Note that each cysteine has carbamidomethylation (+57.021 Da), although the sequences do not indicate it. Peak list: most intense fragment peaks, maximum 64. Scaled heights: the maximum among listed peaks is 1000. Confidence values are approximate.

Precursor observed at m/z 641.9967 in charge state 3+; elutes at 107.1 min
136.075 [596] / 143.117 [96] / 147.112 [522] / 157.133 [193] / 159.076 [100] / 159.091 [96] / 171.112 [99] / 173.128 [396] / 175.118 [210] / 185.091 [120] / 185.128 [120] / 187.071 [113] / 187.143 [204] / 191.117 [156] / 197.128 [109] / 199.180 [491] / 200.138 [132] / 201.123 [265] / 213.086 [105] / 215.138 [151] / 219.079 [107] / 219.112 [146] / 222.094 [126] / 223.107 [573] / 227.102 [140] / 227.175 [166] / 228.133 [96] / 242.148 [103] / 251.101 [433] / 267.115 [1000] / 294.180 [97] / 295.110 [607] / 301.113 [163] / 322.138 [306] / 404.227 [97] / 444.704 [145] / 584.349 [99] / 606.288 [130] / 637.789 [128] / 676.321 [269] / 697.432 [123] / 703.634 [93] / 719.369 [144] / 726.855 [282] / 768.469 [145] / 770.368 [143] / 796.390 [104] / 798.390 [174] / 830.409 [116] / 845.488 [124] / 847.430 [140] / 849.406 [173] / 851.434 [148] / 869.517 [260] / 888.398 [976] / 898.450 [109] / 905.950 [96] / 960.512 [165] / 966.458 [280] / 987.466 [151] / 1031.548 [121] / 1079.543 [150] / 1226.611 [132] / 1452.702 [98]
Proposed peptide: ILGTSPEFIDSAENRFK
Confidence: near certain, 99%
Competing matches: n/a
Mass error: -2.9 ppm; Backbone bonds with an ion: 10 of 16; Protein match: Multifunctional protein CAD (CAD, A0A671UBA5); Order not shown by the fragments: G3-T4, P6-E7, S11-R15
Identified fragments:
147.112	y1
294.180	y2
851.434	y7
966.458	y8
1079.543	y9
1226.611	y10
1452.702	y12
726.855	y12(2+)
770.368	y13(2+)
849.406	y15(2+)
905.950	y16(2+)
227.175	b2
199.180	a2

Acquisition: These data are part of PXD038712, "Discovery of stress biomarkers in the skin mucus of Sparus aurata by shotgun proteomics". Biological source: Sparus aurata. Recorded for this sample: material: skin mucus; treatment: hypoxia. The protease used was trypsin. Spectra from Q Exactive.